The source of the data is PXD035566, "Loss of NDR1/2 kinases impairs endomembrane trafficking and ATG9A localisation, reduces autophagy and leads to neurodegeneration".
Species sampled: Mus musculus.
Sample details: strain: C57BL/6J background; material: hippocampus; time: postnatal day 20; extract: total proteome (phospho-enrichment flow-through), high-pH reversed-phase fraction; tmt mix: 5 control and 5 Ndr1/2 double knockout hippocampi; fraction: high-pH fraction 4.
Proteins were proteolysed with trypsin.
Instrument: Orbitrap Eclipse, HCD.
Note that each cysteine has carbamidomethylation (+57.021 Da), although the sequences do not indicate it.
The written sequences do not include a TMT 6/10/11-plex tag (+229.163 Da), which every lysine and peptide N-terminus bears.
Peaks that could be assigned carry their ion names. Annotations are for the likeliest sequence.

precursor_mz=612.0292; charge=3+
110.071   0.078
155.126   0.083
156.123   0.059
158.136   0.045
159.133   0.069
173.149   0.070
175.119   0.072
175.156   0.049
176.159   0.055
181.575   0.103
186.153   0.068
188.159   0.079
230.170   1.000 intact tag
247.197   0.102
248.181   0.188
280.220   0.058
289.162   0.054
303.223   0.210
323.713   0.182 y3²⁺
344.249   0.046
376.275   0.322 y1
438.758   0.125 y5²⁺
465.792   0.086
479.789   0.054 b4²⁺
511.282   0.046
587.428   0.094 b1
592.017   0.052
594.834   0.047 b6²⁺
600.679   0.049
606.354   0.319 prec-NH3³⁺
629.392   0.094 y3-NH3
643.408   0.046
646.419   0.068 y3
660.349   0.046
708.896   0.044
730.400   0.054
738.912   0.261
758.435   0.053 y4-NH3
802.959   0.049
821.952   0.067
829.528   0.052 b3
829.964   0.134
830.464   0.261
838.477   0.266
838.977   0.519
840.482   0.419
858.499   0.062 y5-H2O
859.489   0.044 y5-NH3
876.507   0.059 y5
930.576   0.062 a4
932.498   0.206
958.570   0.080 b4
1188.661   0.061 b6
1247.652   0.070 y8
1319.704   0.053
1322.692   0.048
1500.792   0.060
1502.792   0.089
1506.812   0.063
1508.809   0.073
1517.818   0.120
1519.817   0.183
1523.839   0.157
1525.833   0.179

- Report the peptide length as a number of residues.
  Residue count: 9.

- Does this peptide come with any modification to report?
  No, none to report.

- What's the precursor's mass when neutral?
  (m/z − 1.00728) × 3 = 1833.066 Da.

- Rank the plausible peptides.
  KQNETENRK 99%